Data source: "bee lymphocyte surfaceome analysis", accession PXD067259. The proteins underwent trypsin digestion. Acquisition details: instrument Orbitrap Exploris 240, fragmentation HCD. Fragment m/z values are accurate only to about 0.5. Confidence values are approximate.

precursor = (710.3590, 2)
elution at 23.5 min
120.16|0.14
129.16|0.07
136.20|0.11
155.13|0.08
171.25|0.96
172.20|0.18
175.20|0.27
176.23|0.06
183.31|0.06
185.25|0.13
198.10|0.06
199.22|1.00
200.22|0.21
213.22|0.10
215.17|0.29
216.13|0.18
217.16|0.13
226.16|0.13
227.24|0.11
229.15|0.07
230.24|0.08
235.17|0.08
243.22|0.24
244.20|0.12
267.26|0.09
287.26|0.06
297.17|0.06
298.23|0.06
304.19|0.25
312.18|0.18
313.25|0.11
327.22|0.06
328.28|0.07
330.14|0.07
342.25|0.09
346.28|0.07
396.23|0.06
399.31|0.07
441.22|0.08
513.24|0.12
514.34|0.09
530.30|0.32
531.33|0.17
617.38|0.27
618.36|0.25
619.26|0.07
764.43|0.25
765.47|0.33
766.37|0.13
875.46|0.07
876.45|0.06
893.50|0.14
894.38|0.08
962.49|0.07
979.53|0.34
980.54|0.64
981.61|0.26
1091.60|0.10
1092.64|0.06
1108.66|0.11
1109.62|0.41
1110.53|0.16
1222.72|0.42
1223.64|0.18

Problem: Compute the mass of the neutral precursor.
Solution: 1418.703 Da [(m/z − 1.00728) × 2].

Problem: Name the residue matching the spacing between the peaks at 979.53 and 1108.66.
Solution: It works out to 129.13, which fits glutamate (E) (residue mass 129.04).

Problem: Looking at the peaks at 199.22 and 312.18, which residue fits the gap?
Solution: The residue mass of leucine or isoleucine (L/I) is 113.08, which matches the gap of 112.96.

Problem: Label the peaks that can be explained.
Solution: y1 +R (175.20), y2 +E (304.19), y4 +PE (530.30), y5 +S (617.38), y6 +F (764.43), y8 +SQ (979.53), y9 +E (1108.66), b2 +VV (199.22), b3 +L (312.18), b4 +E (441.22), y2-NH3 (287.26), y4-NH3 (513.24), y7-NH3 (875.46), y8-NH3 (962.49), y9-NH3 (1091.60), a2 (171.25), imm F (120.16), y9-NH3 isotope (1092.64)

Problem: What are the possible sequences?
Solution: VVLESQFSPEER [confident]

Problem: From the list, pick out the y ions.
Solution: y1, y2, y4, y5, y6, y8 and y9.

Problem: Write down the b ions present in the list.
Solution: b2, b3 and b4.

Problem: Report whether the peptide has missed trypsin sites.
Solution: The peptide contains none.

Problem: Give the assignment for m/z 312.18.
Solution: For m/z 312.18, the assignment is b3: the first 3 residues (VVL), charge 1+.